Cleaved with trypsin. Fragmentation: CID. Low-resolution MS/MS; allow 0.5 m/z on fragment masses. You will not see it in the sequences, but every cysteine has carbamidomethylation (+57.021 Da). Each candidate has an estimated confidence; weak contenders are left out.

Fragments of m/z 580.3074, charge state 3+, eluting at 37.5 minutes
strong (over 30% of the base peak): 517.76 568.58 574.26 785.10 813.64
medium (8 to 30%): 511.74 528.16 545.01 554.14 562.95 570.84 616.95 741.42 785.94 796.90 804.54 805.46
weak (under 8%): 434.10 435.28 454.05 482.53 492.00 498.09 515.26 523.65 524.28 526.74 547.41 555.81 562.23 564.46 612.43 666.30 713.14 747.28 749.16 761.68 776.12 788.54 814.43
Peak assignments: 666.30: y6, 492.00: y9^2 +DNS, 555.81: y10^2 +Q, 741.42: y14^2, 785.10: y15^2 +S, 813.64: y16^2 +G, 796.90: b16^2, 804.54: y16-H2O^2, 528.16: b11-H2O^2, 574.26: parent-H2O^3
Candidate: IGSGSNIQDNSLVHVAK, 99%
Precursor mass error: -0.3 ppm; Intensity explained: 49%; Cleavages seen: 7 of 16; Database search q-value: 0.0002; Measured neutral mass: 1737.900 Da; Residues the ladder does not order: G4-I7, D9-S11, L12-A16